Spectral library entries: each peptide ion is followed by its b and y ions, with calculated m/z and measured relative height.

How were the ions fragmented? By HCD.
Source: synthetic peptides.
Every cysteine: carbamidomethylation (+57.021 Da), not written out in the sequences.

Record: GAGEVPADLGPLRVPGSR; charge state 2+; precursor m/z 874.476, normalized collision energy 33
129.0659[1] [b(2)] 175.1190[9] [y(1)] 186.0873[3] [b(3)] 315.1299[12] [b(4)] 414.1983[3] [b(5)] 416.2252[10] [y(4)]
469.7802[3] [y(9)++] 515.2936[4] [y(5)] 526.3222[100] [y(10)++] 583.8356[3] [y(11)++] 667.8806[17] [y(13)++] 697.3151[2] [b(8)]
717.4148[17] [y(14)++] 810.4468[3] [y(16)++] 845.9654[1] [y(17)++] 938.5530[2] [y(9)] 1051.6371[5] [y(10)] 1233.6586[2] [b(13)]
1332.7271[2] [b(14)] 1334.7539[5] [y(13)] 1573.8333[1] [b(17)]

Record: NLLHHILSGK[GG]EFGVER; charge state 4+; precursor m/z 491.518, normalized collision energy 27
175.1190[9] [y(1)] 228.1343[19] [b(2)] 304.1616[24] [y(2)] 308.1717[3] [b(5)++] 341.2183[6] [b(3)] 364.7137[8] [b(6)++]
403.2299[15] [y(3)] 409.9034[2] [b(10)+++] 421.2558[8] [b(7)++] 452.9176[3] [b(11)+++] 460.2514[100] [y(4)] 464.7718[3] [b(8)++]
478.2773[3] [b(4)] 489.7538[8] [y(7)++] 493.2825[9] [b(9)++] 495.9318[6] [y(12)+++] 501.9404[4] [b(12)+++] 518.2645[8] [y(8)++]
541.6181[29] [y(13)+++] 561.7805[23] [y(9)++] 579.3128[58] [y(14)+++] 607.3198[70] [y(5)] 615.3362[20] [b(5)] 617.0075[21] [y(15)+++]
618.3226[18] [y(10)++] 674.8646[5] [y(11)++] 678.8727[5] [b(11)++] 728.4202[7] [b(6)] 736.3624[38] [y(6)] 743.3940[19] [y(12)++]
811.9235[4] [y(13)++] 841.5043[3] [b(7)] 1035.5217[2] [y(8)] 1122.5538[3] [y(9)] 1235.6378[1] [y(10)]

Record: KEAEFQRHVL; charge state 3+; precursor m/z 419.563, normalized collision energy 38
132.1019[58] [y(1)] 231.1703[31] [y(2)] 258.1448[13] [b(2)] 329.1819[9] [b(3)] 368.2292[27] [y(3)] 400.2323[9] [y(6)++]
445.2299[22] [b(7)++] 458.2245[13] [b(4)] 464.7536[11] [y(7)++] 513.7594[29] [b(8)++] 524.3303[40] [y(4)] 652.3889[60] [y(5)]
733.3515[31] [b(6)] 799.4573[100] [y(6)] 889.4526[29] [b(7)] 928.4999[44] [y(7)] 999.5370[20] [y(8)]

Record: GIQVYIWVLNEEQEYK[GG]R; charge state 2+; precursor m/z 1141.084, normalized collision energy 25
175.1190[17] [y(1)] 299.1714[40] [b(3)] 398.2398[38] [b(4)] 417.2568[8] [y(2)] 561.3031[50] [b(5)] 580.3202[12] [y(3)]
674.3872[50] [b(6)] 709.3628[14] [y(4)] 804.3943[9] [y(11)++] 837.4213[10] [y(5)] 860.4665[45] [b(7)] 942.4680[15] [y(13)++]
959.5349[55] [b(8)] 966.4639[14] [y(6)] 992.0021[12] [y(14)++] 1056.0315[11] [y(15)++] 1072.6190[23] [b(9)] 1095.5065[22] [y(7)]
1209.5494[63] [y(8)] 1315.7045[8] [b(11)] 1322.6335[100] [y(9)] 1421.7019[56] [y(10)] 1607.7812[78] [y(11)] 1720.8654[30] [y(12)]
1883.9286[15] [y(13)]

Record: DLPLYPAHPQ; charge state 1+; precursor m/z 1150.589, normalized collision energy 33
147.0764[5] [y(1)] 229.1183[7] [b(2)] 244.1292[50] [y(2)] 326.1711[50] [b(3)] 381.1881[35] [y(3)] 439.2551[38] [b(4)]
452.2252[2] [y(4)] 549.2780[100] [y(5)] 602.3184[24] [b(5)] 699.3712[5] [b(6)] 712.3413[18] [y(6)] 770.4083[5] [b(7)]
907.4672[31] [b(8)] 922.4781[18] [y(8)] 1004.5200[2] [b(9)] 1035.5621[7] [y(9)]

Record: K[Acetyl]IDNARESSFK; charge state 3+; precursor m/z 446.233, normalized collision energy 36
147.1128[96] [y(1)] 284.1969[11] [b(2)] 294.1812[32] [y(2)] 370.7061[1] [b(6)++] 377.1981[1] [y(6)++] 381.2133[7] [y(3)]
399.2238[6] [b(3)] 412.7167[7] [y(7)++] 435.2274[4] [b(7)++] 468.2453[14] [y(4)] 469.7382[49] [y(8)++] 478.7434[5] [b(8)++]
527.2516[100] [y(9)++] 583.7936[55] [y(10)++] 584.3038[32] [b(5)] 597.2878[9] [y(5)] 753.3890[6] [y(6)] 824.4261[11] [y(7)]
938.4690[17] [y(8)] 956.4796[4] [b(8)] 1043.5116[9] [b(9)] 1053.4960[27] [y(9)]

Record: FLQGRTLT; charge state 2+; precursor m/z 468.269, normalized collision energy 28
120.0655[5] [y(1)] 261.1598[18] [b(2)] 338.1928[6] [y(6)++] 389.2183[5] [b(3)] 394.7349[15] [y(7)++] 547.3198[39] [y(5)]
675.3784[100] [y(6)] 703.3886[5] [b(6)] 788.4625[18] [y(7)] 816.4727[5] [b(7)]

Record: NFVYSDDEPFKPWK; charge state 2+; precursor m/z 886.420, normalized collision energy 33
147.1128[4] [y(1)] 262.1186[100] [b(2)] 333.1921[15] [y(2)] 361.1870[89] [b(3)] 430.2449[62] [y(3)] 524.2504[3] [b(4)]
558.3398[14] [y(4)] 581.2824[2] [y(9)++] 624.7984[5] [y(10)++] 705.4083[2] [y(5)] 706.3301[8] [y(11)++] 755.8643[9] [y(12)++]
802.4610[34] [y(6)] 829.3985[2] [y(13)++] 931.5036[13] [y(7)] 970.3788[1] [b(8)] 1046.5305[11] [y(8)] 1161.5575[10] [y(9)]
1248.5895[36] [y(10)] 1411.6528[48] [y(11)] 1510.7213[14] [y(12)]